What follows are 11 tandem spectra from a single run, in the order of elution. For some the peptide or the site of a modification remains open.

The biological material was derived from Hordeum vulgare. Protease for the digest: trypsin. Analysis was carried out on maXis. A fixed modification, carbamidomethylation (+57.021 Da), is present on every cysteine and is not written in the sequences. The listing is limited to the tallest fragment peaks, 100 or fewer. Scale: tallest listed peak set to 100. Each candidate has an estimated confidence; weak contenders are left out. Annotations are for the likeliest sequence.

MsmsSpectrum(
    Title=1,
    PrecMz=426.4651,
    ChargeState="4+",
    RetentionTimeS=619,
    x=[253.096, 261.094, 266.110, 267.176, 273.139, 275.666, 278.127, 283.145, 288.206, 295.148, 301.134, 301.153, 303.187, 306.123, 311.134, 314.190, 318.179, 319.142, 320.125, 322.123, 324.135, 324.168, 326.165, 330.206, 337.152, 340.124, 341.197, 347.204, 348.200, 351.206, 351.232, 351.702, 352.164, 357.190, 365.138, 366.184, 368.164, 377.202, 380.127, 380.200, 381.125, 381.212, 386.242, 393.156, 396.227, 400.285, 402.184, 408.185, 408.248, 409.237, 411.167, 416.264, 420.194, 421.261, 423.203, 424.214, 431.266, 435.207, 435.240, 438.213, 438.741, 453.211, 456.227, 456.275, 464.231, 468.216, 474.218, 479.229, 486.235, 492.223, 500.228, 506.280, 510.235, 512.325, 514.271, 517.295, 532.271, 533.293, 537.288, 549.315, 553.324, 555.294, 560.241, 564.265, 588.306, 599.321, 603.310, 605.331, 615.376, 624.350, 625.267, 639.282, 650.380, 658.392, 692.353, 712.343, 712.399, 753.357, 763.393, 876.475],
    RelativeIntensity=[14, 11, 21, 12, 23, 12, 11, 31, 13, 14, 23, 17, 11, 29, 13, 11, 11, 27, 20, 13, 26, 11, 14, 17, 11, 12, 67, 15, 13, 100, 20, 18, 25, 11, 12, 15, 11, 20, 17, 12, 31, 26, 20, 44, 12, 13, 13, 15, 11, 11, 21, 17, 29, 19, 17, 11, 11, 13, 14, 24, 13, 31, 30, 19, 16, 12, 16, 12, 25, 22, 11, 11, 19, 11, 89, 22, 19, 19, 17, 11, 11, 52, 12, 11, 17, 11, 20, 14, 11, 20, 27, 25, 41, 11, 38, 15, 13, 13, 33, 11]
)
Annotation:
y3 351.21
y4 514.27
b3 324.14
b4 411.17
b5 510.24
b6 639.28
y10-18(2+) 588.31
b3-18 306.12
b4-18 393.16
b5-18 492.22
b6-18(2+) 311.13
b8-18(2+) 408.19
int(GDK) 301.15
int(HSV) 324.17
int(VEH) 366.18
int(YFG) 368.16
int(VEHG) 423.20
int(HGDK) 438.21
int(HSVE) 453.21
Leading candidate: ADHSVEHGDKIYFGK
Confidence: medium, 75%
Further peaks fit a co-eluting peptide: RAEELIHVGQK (3+, m/z 427.25): b3 357.19, y4 431.27, b4 486.24, b5 599.32

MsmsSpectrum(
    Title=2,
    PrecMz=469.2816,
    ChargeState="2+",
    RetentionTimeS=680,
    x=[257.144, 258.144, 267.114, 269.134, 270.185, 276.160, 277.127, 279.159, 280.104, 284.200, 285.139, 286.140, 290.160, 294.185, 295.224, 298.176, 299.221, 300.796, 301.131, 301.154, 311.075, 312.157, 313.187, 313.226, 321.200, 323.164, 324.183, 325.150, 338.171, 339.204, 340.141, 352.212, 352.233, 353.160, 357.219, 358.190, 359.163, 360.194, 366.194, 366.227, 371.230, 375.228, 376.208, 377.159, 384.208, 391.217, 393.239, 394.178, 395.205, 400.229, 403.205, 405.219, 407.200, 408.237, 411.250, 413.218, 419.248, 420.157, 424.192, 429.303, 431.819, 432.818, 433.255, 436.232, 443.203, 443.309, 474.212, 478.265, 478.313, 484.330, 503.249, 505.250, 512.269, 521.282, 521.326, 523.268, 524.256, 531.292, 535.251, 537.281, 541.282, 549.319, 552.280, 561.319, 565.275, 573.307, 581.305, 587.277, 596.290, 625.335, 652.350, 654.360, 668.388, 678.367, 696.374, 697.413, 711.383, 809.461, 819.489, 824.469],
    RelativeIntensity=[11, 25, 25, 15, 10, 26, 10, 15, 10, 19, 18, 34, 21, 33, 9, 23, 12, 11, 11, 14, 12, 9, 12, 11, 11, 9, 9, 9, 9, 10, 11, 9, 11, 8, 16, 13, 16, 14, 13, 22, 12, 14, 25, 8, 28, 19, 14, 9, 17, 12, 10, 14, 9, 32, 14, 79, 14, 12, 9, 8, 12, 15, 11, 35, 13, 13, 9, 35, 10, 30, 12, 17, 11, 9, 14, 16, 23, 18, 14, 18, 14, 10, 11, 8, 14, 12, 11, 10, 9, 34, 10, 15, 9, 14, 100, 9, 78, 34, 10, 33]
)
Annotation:
y2 276.16
y3 413.22
y4 541.28
y5 654.36
y6 711.38
y7 824.47
b3 284.20
y2-18 258.14
y3-18 395.21
y4-18 523.27
y4-17 524.26
int(GLQH) 436.23
Leading candidate: ILGLQHEK
Confidence: fairly high, 95%

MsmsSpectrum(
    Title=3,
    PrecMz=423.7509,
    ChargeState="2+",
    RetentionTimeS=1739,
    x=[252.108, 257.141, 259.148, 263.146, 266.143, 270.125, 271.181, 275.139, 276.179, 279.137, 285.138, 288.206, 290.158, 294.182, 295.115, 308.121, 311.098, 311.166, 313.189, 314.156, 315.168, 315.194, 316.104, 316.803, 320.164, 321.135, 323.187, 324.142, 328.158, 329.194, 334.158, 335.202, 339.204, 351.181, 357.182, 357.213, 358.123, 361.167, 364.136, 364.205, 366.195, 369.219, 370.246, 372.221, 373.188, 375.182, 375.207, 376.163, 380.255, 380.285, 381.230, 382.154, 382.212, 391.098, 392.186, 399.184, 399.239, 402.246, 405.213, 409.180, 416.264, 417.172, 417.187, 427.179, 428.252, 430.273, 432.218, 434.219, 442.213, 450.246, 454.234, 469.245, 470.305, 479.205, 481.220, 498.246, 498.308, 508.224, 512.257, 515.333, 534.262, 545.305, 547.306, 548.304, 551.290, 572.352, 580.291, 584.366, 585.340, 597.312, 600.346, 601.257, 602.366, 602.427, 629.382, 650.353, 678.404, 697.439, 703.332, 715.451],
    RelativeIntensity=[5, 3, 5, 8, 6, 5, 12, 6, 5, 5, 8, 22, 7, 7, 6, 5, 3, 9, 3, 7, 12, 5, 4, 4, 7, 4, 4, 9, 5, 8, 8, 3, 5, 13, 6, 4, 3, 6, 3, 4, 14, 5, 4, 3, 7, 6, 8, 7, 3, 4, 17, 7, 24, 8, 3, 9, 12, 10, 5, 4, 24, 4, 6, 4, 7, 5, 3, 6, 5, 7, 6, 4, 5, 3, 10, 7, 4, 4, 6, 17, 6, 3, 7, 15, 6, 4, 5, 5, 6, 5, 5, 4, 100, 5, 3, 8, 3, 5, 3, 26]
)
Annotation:
y2 288.21
y3 416.26
y4 515.33
y5 602.37
y6 715.45
y2-17 271.18
y3-17 399.24
y4-17 498.31
y5-17 585.34
y6-18 697.44
b3-18 314.16
int(SVQ) 315.17
int(LSVQ) 428.25
Leading candidate: MLSVQLR
Confidence: fairly high, 95%

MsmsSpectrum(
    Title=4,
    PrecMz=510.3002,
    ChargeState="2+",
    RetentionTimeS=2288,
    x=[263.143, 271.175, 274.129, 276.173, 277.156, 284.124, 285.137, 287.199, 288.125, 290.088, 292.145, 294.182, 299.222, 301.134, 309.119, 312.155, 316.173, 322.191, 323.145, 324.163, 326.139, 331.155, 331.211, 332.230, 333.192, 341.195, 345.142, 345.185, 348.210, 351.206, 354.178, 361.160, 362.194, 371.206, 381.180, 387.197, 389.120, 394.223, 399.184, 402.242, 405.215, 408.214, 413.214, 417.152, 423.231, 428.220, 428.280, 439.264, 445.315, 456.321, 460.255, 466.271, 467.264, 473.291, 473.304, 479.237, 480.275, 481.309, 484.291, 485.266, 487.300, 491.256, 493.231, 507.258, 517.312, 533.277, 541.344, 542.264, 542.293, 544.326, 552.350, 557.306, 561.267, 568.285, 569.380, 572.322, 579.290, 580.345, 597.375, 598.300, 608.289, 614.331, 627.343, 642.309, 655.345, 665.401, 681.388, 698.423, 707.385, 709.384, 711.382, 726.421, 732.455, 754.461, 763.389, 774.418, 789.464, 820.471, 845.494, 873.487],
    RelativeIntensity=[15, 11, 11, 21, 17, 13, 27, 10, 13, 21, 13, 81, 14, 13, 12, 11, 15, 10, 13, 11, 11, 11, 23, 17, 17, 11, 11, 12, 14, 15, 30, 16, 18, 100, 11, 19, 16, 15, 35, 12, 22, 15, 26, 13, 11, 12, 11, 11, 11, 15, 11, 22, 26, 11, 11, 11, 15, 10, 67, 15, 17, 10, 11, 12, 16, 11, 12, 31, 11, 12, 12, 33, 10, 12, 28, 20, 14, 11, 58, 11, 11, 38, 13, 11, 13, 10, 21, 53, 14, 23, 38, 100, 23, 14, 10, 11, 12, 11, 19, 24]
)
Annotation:
y2 294.18
b3 371.21
b4 484.29
b5 597.38
b6 726.42
b7 873.49
y2-18 276.17
y2-17 277.16
y3-18 405.22
b3-17 354.18
b4-17 467.26
b5-17 580.35
a5 569.38
a6 698.42
a7 845.49
Leading candidate: RVDLLEFK
Confidence: medium, 80%

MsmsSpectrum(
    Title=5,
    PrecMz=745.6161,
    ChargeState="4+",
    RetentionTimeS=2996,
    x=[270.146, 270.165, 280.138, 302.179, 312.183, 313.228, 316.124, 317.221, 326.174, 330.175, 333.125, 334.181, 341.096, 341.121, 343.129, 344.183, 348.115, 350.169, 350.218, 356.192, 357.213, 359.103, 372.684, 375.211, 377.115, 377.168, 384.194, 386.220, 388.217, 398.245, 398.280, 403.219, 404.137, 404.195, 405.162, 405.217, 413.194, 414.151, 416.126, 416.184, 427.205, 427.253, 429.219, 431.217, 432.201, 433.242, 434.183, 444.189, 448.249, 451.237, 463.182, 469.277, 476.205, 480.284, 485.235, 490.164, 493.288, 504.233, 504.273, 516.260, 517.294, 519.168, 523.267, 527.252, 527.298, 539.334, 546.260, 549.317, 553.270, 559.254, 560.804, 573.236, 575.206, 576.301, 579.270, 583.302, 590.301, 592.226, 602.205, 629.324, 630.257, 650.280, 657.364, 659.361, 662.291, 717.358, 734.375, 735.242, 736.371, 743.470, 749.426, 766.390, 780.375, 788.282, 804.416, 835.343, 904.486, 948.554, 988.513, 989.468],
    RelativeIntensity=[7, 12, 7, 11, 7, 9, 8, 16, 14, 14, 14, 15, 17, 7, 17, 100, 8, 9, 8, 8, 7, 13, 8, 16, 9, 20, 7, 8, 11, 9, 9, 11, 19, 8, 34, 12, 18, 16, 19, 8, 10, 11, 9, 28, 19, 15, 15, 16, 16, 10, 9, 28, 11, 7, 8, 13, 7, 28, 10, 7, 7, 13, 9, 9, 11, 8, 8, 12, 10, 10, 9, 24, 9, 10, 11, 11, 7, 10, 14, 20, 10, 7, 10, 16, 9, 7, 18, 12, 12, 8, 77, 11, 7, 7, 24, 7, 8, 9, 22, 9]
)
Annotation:
y3 317.22
y4 480.28
y7 749.43
y7(2+) 375.21
y9 948.55
b3 344.18
b4 431.22
b3-18 326.17
b5-18 573.24
b6-18 630.26
a4 403.22
int(PTA) 270.15
int(ESC-18) 359.10
int(ESC) 377.12
int(AKPT) 398.25
int(AYIG) 405.22
int(CGWD) 519.17
Leading candidate: TLESCGWDAVGCHGGISMLAKPTAYIGK
Confidence: low, 60%

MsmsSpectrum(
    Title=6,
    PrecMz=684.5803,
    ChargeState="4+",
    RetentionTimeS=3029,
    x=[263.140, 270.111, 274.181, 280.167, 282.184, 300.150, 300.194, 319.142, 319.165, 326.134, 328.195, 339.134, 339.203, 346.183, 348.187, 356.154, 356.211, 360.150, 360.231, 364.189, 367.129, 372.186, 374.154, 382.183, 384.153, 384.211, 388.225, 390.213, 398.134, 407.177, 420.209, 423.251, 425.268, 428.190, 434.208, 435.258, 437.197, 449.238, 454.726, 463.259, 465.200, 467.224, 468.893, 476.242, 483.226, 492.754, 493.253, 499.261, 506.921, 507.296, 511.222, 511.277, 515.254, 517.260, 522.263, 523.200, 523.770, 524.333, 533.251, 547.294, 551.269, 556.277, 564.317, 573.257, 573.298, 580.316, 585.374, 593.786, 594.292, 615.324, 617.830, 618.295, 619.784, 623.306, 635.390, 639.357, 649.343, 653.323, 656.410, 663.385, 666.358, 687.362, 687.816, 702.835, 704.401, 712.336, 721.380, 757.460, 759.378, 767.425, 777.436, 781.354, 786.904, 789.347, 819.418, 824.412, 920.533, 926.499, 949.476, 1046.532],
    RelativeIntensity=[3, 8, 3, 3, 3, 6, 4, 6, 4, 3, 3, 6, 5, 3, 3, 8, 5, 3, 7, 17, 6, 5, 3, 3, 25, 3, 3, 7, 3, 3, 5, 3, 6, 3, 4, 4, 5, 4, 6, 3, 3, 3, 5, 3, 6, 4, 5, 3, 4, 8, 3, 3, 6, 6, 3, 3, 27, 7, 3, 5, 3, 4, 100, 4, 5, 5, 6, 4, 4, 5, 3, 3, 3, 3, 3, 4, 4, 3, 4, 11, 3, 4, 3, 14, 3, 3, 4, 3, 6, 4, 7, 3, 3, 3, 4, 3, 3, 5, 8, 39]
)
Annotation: none made
Leading candidate: no peptide assigned

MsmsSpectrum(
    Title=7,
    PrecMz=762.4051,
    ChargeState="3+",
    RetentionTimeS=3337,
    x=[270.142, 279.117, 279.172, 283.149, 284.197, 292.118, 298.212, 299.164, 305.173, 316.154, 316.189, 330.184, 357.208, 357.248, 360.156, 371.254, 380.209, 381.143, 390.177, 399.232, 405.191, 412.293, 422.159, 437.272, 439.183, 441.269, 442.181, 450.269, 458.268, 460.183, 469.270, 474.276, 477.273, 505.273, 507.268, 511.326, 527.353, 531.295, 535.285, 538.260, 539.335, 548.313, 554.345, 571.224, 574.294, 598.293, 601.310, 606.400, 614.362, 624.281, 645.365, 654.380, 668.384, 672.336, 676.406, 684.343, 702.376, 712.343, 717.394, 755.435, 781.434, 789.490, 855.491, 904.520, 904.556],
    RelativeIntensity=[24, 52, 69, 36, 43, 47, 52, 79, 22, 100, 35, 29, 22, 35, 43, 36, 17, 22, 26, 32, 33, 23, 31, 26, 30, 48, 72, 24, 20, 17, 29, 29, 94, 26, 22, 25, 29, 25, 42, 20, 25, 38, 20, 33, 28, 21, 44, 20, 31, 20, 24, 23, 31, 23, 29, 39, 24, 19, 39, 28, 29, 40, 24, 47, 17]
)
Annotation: none made
Leading candidate: unidentified

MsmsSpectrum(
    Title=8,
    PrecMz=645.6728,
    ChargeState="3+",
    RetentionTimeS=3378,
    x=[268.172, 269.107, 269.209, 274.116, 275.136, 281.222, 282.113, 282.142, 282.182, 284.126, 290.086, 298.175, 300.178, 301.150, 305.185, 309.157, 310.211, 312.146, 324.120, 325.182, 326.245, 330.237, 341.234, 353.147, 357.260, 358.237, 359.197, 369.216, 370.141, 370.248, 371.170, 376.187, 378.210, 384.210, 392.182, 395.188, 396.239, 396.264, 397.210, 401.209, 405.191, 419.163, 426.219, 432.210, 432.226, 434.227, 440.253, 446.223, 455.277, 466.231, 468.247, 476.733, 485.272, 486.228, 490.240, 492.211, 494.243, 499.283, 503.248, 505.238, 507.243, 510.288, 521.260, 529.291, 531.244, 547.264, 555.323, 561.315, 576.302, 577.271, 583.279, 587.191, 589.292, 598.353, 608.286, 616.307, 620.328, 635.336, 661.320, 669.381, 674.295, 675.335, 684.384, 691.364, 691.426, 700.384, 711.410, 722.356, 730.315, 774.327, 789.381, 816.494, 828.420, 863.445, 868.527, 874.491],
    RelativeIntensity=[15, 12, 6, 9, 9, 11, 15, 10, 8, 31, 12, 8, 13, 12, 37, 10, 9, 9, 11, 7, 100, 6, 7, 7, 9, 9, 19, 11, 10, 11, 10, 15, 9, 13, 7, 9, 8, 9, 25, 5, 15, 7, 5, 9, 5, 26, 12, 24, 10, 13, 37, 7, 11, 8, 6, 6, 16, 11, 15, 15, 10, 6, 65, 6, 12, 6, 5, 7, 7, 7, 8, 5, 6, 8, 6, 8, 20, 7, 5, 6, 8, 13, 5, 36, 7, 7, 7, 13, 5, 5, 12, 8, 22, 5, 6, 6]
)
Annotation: none made
Leading candidate: no reliable match

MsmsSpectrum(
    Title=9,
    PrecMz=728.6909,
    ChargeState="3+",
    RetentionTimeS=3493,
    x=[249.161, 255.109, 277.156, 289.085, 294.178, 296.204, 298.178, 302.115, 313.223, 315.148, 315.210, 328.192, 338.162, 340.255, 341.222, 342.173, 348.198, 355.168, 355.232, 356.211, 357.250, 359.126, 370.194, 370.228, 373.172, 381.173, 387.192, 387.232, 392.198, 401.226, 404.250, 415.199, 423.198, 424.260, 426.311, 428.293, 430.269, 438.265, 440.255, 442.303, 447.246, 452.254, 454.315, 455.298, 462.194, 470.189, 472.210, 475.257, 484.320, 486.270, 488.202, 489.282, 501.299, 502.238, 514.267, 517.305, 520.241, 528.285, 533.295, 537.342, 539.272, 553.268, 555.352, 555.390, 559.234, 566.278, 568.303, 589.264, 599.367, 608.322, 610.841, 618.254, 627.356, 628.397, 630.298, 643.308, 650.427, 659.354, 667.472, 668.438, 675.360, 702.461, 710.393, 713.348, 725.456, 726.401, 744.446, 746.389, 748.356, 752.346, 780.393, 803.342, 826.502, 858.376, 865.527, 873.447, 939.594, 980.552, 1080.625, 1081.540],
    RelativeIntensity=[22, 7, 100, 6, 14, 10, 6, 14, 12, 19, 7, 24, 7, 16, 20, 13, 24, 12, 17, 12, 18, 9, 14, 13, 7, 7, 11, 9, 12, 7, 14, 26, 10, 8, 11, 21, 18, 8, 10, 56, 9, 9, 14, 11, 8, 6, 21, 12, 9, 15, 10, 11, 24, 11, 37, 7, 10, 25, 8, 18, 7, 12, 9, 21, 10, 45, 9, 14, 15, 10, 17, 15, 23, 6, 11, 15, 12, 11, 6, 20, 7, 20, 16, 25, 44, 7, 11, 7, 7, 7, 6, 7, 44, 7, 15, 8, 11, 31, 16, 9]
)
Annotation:
y4 566.28
y5 713.35
b2 277.16
b3 348.20
b5 520.24
b7 748.36
y7-64 873.45
b5-18 502.24
a2 249.16
Leading candidate: YLAGDDISLADLSHFPFM[Oxidation]R
Confidence: low, 55%

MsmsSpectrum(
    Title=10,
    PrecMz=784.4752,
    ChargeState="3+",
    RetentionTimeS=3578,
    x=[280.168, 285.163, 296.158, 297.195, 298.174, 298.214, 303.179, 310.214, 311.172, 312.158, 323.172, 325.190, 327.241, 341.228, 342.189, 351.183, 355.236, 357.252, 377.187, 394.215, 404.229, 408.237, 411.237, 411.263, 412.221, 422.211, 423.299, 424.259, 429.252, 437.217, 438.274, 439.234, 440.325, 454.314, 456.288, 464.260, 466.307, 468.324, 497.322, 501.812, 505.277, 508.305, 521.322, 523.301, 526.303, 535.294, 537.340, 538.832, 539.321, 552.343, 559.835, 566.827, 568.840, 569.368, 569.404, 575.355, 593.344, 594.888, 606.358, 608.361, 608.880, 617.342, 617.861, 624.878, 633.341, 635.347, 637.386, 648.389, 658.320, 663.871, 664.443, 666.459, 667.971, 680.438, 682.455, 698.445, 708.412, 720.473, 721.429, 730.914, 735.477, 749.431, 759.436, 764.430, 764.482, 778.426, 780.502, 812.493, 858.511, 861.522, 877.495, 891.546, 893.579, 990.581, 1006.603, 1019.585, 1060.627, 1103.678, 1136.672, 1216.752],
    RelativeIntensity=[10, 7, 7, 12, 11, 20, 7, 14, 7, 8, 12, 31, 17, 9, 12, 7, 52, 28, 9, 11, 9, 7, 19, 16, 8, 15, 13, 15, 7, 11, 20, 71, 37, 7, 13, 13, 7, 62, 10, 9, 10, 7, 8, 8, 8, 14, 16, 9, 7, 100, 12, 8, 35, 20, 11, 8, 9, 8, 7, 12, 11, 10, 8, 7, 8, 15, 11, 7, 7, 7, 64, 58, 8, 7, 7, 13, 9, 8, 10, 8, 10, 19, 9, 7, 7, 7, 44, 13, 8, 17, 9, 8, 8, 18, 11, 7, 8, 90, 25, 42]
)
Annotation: none made
Leading candidate: unassigned
A peptide near this m/z would explain some peaks: LLTGITIAHGGVIPNINPVLLPK (3+, m/z 784.15): y3 357.25, y5 569.40, y6 666.46, y7 780.50, y8 893.58

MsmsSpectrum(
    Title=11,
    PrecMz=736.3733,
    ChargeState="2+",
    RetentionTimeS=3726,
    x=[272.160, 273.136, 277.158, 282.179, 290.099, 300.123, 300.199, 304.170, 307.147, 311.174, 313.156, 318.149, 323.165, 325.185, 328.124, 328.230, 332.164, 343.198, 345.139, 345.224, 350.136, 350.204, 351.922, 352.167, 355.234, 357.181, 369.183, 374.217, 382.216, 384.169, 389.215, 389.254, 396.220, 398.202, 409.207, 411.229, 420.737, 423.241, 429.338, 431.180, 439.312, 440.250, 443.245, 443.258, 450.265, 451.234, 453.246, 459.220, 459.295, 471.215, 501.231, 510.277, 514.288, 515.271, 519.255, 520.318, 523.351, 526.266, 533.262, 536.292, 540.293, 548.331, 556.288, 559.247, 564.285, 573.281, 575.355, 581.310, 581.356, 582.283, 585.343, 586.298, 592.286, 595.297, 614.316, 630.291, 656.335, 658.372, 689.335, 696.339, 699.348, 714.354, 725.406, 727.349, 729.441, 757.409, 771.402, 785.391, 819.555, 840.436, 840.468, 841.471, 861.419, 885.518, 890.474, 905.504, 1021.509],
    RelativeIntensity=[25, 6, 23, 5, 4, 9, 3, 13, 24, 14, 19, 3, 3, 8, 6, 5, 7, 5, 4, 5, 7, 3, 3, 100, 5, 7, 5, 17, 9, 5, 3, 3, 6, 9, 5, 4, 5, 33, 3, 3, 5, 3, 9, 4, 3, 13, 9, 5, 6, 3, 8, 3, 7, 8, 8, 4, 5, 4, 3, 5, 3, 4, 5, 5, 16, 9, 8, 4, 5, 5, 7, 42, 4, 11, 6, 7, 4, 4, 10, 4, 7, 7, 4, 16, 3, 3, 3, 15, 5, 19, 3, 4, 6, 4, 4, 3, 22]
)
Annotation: none made
Leading candidate: unassigned